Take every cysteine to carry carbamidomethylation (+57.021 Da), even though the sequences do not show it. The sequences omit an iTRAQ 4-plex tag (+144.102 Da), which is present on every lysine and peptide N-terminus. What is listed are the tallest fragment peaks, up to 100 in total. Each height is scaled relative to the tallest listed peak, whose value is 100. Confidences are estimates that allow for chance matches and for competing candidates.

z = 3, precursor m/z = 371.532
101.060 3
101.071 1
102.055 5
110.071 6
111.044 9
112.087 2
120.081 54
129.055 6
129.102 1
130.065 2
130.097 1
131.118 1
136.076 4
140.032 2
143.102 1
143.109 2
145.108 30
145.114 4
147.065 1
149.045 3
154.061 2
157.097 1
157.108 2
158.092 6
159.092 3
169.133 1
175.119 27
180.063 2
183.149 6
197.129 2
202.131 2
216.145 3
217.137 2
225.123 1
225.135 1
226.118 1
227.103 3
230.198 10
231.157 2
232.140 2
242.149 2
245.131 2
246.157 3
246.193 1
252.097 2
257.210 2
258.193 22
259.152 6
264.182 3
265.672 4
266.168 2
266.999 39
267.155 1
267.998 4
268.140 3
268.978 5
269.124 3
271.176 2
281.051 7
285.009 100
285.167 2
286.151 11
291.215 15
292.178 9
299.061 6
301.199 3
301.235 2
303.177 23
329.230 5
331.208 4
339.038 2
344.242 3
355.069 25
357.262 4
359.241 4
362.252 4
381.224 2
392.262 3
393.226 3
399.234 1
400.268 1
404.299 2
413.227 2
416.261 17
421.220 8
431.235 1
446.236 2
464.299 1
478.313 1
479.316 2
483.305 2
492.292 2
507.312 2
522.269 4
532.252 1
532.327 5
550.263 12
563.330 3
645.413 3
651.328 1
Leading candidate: FEEFLQR [very strong, 98%]
Modifications: only the fixed ones; Formula: C49[13C]3H77N12[15N]O14; Monoisotopic mass: 1111.5784 Da; Bond coverage: 6 of 6; Source protein: 2-oxoglutarate dehydrogenase complex component E1 (Ogdh, Q60597); Position in protein: 264-270; Protein's organism: Mus musculus
Labelled peaks:
| m/z | ion |
|---|---|
| 101.071 | immonium Q |
| 102.055 | immonium E |
| 112.087 | immonium R-NH3 |
| 120.081 | immonium F |
| 145.108 | whole tag |
| 157.108 | y1-H2O |
| 158.092 | y1-NH3 |
| 175.119 | y1 |
| 264.182 | a1 |
| 285.167 | y2-H2O |
| 286.151 | y2-NH3 |
| 292.178 | b1 |
| 303.177 | y2 |
| 393.226 | a2 |
| 399.234 | y3-NH3 |
| 416.261 | y3 |
| 421.220 | b2 |
| 522.269 | a3 |
| 532.252 | b3-H2O |
| 550.263 | b3 |
| 563.330 | y4 |

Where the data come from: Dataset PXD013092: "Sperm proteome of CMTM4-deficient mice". Taxon: Mus musculus. Conditions of this sample: material: sperm; itraq mix: Cmtm4 knockout and wild type. The digest was prepared with trypsin. The mass spectrometer used for acquisition was Q Exactive.